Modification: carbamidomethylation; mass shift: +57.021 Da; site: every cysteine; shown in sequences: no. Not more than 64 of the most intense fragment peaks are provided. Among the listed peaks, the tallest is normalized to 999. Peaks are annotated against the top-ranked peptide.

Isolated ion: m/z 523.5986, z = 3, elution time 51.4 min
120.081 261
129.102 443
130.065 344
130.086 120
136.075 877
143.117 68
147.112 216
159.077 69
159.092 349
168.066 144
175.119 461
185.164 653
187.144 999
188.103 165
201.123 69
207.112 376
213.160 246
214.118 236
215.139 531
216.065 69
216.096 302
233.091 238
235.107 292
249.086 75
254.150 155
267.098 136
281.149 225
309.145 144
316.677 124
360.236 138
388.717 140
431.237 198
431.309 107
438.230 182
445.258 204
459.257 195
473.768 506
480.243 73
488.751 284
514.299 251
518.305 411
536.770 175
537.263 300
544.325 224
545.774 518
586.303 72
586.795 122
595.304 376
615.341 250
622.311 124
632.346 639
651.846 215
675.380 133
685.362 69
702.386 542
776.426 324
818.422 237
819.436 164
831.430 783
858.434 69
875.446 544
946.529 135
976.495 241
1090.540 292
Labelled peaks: none made
Top candidate: unidentified

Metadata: Proteolysis was carried out with trypsin.